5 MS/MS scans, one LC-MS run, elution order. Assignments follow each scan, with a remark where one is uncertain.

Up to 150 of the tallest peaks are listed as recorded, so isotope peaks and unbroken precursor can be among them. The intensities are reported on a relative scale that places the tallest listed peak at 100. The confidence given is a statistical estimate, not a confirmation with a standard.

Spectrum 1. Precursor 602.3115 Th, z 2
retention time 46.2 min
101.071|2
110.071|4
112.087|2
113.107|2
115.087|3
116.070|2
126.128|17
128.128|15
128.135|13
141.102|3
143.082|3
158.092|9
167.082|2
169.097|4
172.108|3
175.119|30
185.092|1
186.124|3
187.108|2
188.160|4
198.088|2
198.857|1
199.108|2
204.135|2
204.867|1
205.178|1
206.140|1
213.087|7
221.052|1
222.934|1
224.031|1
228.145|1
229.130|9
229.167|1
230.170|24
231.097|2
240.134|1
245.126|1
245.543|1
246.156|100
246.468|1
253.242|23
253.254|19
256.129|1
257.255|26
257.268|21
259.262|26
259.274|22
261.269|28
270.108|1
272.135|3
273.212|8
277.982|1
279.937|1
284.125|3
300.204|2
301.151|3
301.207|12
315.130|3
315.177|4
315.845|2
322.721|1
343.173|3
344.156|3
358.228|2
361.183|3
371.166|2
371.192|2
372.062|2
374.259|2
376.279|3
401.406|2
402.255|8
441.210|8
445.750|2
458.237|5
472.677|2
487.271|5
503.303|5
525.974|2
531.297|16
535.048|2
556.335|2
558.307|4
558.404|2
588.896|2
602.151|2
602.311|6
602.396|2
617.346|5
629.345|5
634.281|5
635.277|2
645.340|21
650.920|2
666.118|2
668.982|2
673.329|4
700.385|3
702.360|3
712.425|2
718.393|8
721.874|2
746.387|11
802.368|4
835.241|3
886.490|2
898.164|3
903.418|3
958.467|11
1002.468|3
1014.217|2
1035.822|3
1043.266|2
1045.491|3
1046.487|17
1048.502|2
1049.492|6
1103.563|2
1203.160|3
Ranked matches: {"[+229.1629]-ATENTPN[+0.9840]AR": "99%"}
Peak assignments:
- y1, 175.119
- y2, 246.156
- y3, 361.183
- y4, 458.237
- y6, 673.329
- y7, 802.368
- y8, 903.418
- b1, 301.207
- b2, 402.255
- b3, 531.297
- b4, 645.340
- b5, 746.387
- b7, 958.467
- y1-NH3, 158.092
- y2-H2O, 228.145
- y2-NH3, 229.130
- y3-H2O, 343.173
- y3-NH3, 344.156
- y4-NH3, 441.210
- a1, 273.212
- a2, 374.259
- a3, 503.303
- a4, 617.346
- a5, 718.393
- parent++, 602.311
- internal-PN[+0.9840]-CO, 185.092
- internal-TP, 199.108
- internal-PN[+0.9840], 213.087
- internal-TE, 231.097
- internal-PN[+0.9840]A, 284.125
- imm(R-NH3), 112.087
- whole tag, 230.170
- tag reporter, 126.128
- tag reporter, 128.128
- tag reporter, 128.135

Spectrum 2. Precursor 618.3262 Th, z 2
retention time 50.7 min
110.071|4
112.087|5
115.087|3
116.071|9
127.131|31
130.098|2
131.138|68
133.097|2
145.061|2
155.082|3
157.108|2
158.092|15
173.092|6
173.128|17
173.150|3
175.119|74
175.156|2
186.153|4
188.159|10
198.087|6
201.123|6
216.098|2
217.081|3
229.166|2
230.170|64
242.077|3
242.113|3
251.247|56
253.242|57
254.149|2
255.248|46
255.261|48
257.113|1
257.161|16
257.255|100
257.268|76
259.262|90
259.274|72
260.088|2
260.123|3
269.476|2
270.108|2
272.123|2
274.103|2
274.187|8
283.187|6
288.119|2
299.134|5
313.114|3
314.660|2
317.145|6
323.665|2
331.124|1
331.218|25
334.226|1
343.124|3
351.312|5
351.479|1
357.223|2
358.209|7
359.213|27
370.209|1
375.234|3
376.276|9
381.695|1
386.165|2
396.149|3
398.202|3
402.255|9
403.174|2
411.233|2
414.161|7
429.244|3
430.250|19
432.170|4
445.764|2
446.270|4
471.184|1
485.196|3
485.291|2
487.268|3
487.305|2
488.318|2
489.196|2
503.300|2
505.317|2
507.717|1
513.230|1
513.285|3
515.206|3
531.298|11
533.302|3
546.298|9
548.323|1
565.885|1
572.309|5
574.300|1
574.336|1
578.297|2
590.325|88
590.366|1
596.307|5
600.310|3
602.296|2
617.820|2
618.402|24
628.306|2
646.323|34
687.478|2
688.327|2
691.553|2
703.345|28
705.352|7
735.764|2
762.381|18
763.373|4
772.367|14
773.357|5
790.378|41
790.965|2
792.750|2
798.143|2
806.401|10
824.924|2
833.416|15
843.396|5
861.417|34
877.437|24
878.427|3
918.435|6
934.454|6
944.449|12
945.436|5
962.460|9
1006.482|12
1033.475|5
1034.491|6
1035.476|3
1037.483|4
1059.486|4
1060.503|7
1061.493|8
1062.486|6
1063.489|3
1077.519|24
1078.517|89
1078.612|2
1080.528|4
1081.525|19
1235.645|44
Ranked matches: {"[+229.1629]-EATDGSATVR": "99%"}
Peak assignments:
- y1, 175.119
- y2, 274.187
- y3, 375.234
- y4, 446.270
- y5, 533.302
- y6, 590.325
- y7, 705.352
- y8, 806.401
- y9, 877.437
- b1, 359.213
- b2, 430.250
- b3, 531.298
- b4, 646.323
- b5, 703.345
- b6, 790.378
- b7, 861.417
- b8, 962.460
- y1-H2O, 157.108
- y1-NH3, 158.092
- y2-NH3, 257.161
- y3-H2O, 357.223
- y3-NH3, 358.209
- y4-NH3, 429.244
- y6-H2O, 572.309
- y7-NH3, 688.327
- b3-H2O, 513.285
- b6-H2O, 772.367
- b7-H2O, 843.396
- b8-H2O, 944.449
- a1, 331.218
- a2, 402.255
- a3, 503.300
- a6, 762.381
- a7, 833.416
- parent, 1235.645
- internal-GSA-H2O, 198.087
- internal-GSA, 216.098
- internal-DGS-H2O, 242.077
- internal-SAT-H2O, 242.113
- internal-DGS, 260.088
- internal-SAT, 260.123
- internal-ATD-H2O, 270.108
- internal-TDG, 274.103
- internal-ATD, 288.119
- internal-GSAT, 317.145
- internal-DGSA, 331.124
- imm(R-NH3), 112.087
- whole tag, 230.170
- tag reporter, 127.131
- tag reporter, 131.138

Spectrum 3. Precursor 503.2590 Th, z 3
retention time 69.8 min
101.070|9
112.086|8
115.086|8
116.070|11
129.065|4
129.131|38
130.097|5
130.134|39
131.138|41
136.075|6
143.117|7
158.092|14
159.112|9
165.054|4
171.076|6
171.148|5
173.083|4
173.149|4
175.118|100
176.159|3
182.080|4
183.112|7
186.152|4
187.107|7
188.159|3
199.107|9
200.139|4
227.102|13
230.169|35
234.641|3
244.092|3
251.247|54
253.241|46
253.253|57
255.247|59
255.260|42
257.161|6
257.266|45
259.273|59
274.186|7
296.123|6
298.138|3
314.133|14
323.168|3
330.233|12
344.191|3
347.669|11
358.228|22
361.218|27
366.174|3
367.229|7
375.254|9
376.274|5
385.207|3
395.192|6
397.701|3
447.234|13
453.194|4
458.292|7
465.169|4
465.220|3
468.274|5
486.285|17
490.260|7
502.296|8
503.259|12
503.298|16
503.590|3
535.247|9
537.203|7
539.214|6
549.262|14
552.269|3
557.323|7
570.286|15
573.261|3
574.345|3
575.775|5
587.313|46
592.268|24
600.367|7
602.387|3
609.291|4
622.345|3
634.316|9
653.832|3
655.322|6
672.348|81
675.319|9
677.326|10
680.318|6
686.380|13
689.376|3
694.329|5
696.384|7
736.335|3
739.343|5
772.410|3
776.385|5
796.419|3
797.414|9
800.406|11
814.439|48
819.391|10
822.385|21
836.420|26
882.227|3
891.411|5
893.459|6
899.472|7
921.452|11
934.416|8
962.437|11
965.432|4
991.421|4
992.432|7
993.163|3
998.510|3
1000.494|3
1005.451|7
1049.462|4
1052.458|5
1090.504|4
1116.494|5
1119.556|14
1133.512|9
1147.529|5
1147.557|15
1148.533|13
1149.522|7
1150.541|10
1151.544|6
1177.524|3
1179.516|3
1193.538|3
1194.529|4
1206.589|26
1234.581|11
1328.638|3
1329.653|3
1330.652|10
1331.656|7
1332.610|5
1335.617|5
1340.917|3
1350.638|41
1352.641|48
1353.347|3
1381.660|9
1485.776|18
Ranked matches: {"[+229.1629]-QQADQVPESVR with a sodium ion in place of a proton (+21.982 Da) (unlocalised)": "90%"}
Peak assignments:
- y1, 175.118
- y2, 274.186
- y3, 361.218
- y4, 490.260
- y5, 587.313
- y6, 686.380
- y7, 814.439
- y10, 1150.541
- y10++, 575.775
- b1, 358.228
- b2, 486.285
- b3, 557.323
- b4, 694.329
- b5, 822.385
- b6, 921.452
- b8, 1147.557
- b9, 1234.581
- y1-NH3, 158.092
- y2-NH3, 257.161
- y3-NH3, 344.191
- y5-NH3, 570.286
- y7-NH3, 797.414
- y8-NH3, 934.416
- y9-NH3, 1005.451
- y10-NH3, 1133.512
- b2-H2O, 468.274
- b7-H2O, 1000.494
- a1, 330.233
- a2, 458.292
- a6, 893.459
- a8, 1119.556
- a9, 1206.589
- parent+++, 503.259
- internal-PES-H2O, 296.123
- internal-PES, 314.133
- internal-QAD[+21.9819]Q, 465.169
- imm(Q), 101.070
- imm(R-NH3), 112.086
- whole tag, 230.169
- tag reporter, 129.131
- tag reporter, 130.134
- tag reporter, 131.138
- parent+++ M+1, 503.590
- y10 M+1, 1151.544

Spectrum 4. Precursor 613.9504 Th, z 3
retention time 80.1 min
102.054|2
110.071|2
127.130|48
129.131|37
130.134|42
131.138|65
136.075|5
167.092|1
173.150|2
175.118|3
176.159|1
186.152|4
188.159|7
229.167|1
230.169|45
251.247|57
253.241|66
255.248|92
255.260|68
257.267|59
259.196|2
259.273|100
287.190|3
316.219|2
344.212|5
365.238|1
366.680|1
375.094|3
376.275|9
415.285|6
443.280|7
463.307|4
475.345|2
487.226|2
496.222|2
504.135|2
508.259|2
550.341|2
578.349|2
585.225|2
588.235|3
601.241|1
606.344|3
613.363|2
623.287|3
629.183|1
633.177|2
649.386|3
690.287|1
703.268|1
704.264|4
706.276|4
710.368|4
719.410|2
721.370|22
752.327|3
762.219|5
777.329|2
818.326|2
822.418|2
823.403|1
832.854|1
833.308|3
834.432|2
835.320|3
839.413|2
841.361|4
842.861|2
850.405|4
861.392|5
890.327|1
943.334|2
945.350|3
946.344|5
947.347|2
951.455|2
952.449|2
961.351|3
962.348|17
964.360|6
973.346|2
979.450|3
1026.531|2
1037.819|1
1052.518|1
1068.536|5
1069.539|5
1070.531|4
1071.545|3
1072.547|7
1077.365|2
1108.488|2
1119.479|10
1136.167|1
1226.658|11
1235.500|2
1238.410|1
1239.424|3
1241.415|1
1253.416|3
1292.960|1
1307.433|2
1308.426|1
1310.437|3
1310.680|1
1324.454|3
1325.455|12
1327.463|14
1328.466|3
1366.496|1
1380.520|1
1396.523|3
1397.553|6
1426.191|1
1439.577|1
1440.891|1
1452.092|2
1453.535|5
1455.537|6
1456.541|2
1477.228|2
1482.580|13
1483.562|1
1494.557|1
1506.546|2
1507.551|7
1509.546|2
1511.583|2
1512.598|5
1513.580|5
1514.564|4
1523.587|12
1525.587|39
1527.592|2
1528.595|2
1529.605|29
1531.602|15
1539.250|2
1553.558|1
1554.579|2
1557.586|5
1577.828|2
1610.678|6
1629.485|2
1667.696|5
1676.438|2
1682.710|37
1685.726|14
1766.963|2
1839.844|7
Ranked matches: {"[+229.1629]-GGVYDEEEC[+57.0215]SSK[+229.1629] with a sodium ion in place of a proton (+21.982 Da) (unlocalised)": "40%"}
Peak assignments:
- y1, 376.275
- y2, 463.307
- y3, 550.341
- y4, 710.368
- y5, 861.392
- y7, 1119.479
- y9, 1397.553
- y11++, 777.329
- b1, 287.190
- b2, 344.212
- b3, 443.280
- b4, 606.344
- b5, 721.370
- b6, 850.405
- b7, 979.450
- y9-H2O++, 690.287
- a1, 259.196
- a2, 316.219
- a3, 415.285
- a4, 578.349
- a6, 822.418
- a7, 951.455
- parent, 1839.844
- imm(E), 102.054
- imm(Y), 136.075
- whole tag, 230.169
- tag reporter, 127.130
- tag reporter, 129.131
- tag reporter, 130.134
- tag reporter, 131.138

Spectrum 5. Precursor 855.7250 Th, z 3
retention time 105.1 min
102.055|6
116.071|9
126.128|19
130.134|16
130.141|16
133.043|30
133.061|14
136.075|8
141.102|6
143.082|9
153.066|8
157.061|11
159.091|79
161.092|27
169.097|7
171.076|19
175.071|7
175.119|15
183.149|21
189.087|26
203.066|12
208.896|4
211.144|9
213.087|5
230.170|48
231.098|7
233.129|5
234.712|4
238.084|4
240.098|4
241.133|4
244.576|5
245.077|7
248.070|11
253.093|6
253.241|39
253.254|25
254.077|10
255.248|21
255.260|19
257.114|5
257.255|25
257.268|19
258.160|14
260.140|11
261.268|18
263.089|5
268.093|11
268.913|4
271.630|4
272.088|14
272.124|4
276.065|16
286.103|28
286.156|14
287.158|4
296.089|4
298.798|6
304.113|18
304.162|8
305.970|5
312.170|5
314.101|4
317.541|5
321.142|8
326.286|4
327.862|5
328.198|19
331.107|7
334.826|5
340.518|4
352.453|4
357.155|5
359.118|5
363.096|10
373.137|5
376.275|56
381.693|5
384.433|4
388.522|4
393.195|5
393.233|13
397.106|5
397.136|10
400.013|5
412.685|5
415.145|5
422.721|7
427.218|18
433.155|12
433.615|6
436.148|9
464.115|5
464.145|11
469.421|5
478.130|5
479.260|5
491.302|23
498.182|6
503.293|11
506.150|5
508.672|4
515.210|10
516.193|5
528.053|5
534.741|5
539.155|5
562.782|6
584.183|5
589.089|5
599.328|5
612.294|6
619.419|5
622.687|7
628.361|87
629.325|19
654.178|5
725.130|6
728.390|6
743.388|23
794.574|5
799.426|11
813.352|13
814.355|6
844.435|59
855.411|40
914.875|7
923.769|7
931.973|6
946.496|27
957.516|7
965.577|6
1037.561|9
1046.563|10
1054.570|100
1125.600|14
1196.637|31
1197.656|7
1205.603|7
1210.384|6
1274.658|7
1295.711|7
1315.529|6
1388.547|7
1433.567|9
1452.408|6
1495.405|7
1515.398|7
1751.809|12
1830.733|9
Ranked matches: {"TSDC[+57.0215]STEDSTWVAAPITDHDK[+229.1629]": "99%"}
Peak assignments:
- y1, 376.275
- y2, 491.302
- y3, 628.361
- y4, 743.388
- y5, 844.435
- y5++, 422.721
- y6, 957.516
- y6++, 479.260
- y7, 1054.570
- y8, 1125.600
- y9, 1196.637
- y10, 1295.711
- b2, 189.087
- b3, 304.113
- b4, 464.145
- b2-H2O, 171.076
- b3-H2O, 286.103
- a2, 161.092
- a4, 436.148
- internal-AP-CO, 141.102
- internal-AA, 143.082
- internal-AP, 169.097
- internal-SD-CO, 175.071
- internal-PI-CO, 183.149
- internal-SD, 203.066
- internal-PI, 211.144
- internal-TE-H2O, 213.087
- internal-TE, 231.098
- internal-ED, 245.077
- internal-C[+57.0215]S, 248.070
- internal-DH, 253.093
- internal-WV-CO, 258.160
- internal-DC[+57.0215], 276.065
- internal-WV, 286.156
- internal-SDC[+57.0215], 363.096
- internal-PITD, 427.218
- internal-STED, 433.155
- imm(E), 102.055
- imm(C(cam)), 133.043
- imm(W), 159.091
- whole tag, 230.170
- tag reporter, 126.128
- tag reporter, 130.134
- tag reporter, 130.141
- internal-WV M+1, 287.158

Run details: Material from Mytilus galloprovincialis was analysed. Experimental condition: material: oocytes; multiplexed conditions: seawater control, DMSO 1.5 M, ethylene glycol 1.5 M, each cryoprotectant with flash freezing or monitored slow freezing; fraction: 1. Enzymatic digestion was performed using trypsin. MS used: LTQ Orbitrap Elite.